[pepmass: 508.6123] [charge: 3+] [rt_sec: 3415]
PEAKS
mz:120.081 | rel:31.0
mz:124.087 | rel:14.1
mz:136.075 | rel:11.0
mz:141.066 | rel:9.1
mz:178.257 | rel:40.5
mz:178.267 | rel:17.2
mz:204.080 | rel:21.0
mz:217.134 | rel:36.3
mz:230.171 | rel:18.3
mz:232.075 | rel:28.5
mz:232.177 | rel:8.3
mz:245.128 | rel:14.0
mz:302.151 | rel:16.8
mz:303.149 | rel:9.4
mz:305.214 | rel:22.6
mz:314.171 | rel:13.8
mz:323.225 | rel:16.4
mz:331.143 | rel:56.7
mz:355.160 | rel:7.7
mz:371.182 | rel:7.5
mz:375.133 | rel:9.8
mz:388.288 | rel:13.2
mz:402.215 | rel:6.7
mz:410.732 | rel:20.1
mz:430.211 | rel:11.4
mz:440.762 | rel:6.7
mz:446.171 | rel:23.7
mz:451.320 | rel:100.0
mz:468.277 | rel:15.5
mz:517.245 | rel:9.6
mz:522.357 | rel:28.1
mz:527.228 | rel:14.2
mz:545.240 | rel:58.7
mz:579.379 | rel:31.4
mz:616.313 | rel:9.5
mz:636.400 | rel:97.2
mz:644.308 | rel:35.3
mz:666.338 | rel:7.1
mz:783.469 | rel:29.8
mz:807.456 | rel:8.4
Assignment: C(cam)AVVDVPFGGAK(tmtpro) - 0.99
Matched intensity: 74%
Backbone bonds with an ion: 10 of 11
Species: Mus musculus
Residues the ladder does not order: C1-A2
Identified fragments:
- imm F, 120.081
- a2, 204.080
- int. PF-CO, 217.134
- b2, 232.075
- int. PF, 245.128
- int. PFG, 302.151
- a3, 303.149
- whole tag, 305.214
- int. VVD, 314.171
- b3, 331.143
- a4, 402.215
- b4, 430.211
- y6^2+, 440.762
- y1, 451.320
- a5, 517.245
- y2, 522.357
- b5-H2O, 527.228
- b5, 545.240
- y3, 579.379
- a6, 616.313
- y4, 636.400
- b6, 644.308
- y5, 783.469

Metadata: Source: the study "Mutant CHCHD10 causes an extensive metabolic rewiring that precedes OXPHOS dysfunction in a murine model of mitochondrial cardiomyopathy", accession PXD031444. The material is from Mus musculus. The sample: material: heart. Digestion was done with trypsin. Setup: Orbitrap Fusion Lumos, HCD.